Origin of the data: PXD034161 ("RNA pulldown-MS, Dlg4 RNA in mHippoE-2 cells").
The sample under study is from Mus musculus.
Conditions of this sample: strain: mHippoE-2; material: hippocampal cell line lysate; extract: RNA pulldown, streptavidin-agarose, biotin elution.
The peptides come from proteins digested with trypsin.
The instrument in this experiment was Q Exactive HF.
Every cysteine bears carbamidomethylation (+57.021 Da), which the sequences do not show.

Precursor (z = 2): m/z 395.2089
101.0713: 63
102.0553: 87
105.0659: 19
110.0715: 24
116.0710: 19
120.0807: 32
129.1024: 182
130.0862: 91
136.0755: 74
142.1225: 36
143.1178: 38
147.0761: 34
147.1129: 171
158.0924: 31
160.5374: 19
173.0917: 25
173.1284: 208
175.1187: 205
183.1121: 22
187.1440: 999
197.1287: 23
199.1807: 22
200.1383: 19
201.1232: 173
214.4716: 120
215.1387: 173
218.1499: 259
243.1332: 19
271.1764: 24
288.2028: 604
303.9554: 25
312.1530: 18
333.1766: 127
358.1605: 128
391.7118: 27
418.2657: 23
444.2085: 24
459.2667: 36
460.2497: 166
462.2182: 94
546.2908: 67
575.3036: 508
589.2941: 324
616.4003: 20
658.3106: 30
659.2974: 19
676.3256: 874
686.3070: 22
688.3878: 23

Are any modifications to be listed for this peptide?
The answer is no.

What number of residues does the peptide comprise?
7 amino acid residues.

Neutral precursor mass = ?
That works out to 788.403 Da: (m/z − 1.00728) × 2.

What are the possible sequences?
ISEGDLR - 0.95

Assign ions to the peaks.
ion	m/z
y6	676.3256
y2	288.2028
y5	589.2941
a2	173.1284
y1	175.1187
b2	201.1232
y4	460.2497
imm(E)	102.0553
y1-NH3	158.0924
y6-H2O	658.3106
y2-NH3	271.1764
b2-H2O	183.1121
y6-NH3	659.2974
b3-H2O	312.1530
Looks chimeric with: TIIEDAK, 2+, precursor 395.22. Ions: y1 147.1129, b2 215.1387, y2 218.1499, y3 333.1766, y4 462.2182, y5 575.3036, y6 688.3878